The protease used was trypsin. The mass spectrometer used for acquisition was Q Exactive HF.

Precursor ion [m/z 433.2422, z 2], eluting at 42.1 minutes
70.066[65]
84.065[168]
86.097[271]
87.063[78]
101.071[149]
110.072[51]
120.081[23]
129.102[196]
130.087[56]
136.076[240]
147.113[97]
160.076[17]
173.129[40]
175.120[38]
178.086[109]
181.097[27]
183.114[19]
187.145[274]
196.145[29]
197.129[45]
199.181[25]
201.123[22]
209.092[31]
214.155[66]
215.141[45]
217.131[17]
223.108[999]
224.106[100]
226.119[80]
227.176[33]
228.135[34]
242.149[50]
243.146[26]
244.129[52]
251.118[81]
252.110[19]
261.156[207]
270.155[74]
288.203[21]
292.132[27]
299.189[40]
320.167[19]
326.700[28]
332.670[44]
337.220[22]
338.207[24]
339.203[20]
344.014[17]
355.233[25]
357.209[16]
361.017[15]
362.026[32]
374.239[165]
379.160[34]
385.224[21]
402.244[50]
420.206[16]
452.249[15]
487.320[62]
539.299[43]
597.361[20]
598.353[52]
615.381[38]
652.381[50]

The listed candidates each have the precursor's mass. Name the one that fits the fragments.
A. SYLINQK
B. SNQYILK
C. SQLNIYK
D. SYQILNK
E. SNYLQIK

Answer: D
b and y ions matched: 2 for A, 1 for B, 1 for C, 6 for D and 1 for E.

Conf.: 0.99
Fragment assignments: [(86.10, "immonium L/I"), (101.07, "immonium Q"), (129.10, "y1-H2O"), (130.09, "y1-NH3"), (136.08, "immonium Y"), (147.11, "y1"), (199.18, "int. IL-CO"), (214.16, "int. QI-CO"), (223.11, "a2"), (227.18, "int. IL"), (228.14, "int. LN"), (242.15, "int. QI"), (243.15, "y2-H2O"), (244.13, "y2-NH3"), (261.16, "y2"), (355.23, "int. QIL"), (357.21, "y3-NH3"), (374.24, "y3"), (379.16, "b3"), (487.32, "y4"), (598.35, "y5-NH3"), (615.38, "y5")]